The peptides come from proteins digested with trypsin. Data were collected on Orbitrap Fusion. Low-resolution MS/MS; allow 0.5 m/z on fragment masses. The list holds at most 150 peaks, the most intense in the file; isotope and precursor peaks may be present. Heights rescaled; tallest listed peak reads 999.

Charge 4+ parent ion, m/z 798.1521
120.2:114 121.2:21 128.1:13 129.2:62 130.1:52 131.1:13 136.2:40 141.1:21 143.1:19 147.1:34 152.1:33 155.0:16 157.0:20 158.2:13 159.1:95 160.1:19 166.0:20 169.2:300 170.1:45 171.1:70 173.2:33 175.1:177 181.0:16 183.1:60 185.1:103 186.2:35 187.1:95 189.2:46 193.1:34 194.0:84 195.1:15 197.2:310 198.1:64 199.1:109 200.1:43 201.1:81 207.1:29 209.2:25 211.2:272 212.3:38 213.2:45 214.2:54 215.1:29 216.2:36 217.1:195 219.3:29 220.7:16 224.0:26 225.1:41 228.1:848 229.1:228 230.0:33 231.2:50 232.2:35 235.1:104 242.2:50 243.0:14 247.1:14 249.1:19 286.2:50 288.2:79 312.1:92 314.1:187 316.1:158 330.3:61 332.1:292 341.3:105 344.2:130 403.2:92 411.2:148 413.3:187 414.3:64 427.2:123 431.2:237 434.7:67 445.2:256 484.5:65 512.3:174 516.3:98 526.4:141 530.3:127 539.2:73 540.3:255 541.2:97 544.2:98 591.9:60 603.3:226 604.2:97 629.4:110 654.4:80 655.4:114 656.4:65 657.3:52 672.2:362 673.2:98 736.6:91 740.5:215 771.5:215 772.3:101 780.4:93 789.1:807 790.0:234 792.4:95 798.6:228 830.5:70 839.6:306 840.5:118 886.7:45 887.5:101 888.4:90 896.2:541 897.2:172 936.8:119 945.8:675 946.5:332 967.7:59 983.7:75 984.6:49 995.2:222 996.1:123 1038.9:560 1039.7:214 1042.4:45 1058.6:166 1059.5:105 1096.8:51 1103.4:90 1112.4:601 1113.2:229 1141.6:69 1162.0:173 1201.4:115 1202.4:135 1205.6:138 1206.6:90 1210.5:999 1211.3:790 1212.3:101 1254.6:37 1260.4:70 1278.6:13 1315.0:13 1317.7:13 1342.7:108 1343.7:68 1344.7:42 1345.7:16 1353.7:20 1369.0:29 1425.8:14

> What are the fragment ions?
m/z 175.1: y1
m/z 411.2: y3
m/z 540.3: y4
m/z 655.4: y5
m/z 792.4: y6
m/z 1058.6: y8
m/z 1205.6: y9
m/z 603.3: y9++
m/z 1342.7: y10
m/z 740.5: y11++
m/z 789.1: y12++
m/z 839.6: y13++
m/z 896.2: y14++
m/z 945.8: y15++
m/z 995.2: y16++
m/z 1038.9: y17++
m/z 1112.4: y18++
m/z 1162.0: y19++
m/z 1210.5: y20++
m/z 228.1: b2
m/z 341.3: b3
m/z 672.2: b6
m/z 771.5: b7
m/z 211.2: b2-NH3
m/z 539.2: b5-H2O
m/z 120.2: imm(F)
m/z 541.2: y4 M+1
m/z 673.2: b6 M+1
m/z 772.3: b7 M+1
m/z 1059.5: y8 M+1
m/z 1206.6: y9 M+1
m/z 1343.7: y10 M+1

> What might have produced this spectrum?
VQLDTDVPVFSVVLTPHHFHEHDEHVR (99%)

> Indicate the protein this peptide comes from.
6,7-dimethyl-8-ribityllumazine synthase (ribH, A0R6M2), residues 96 to 122.

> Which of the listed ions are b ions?
b2, b3, b6 and b7.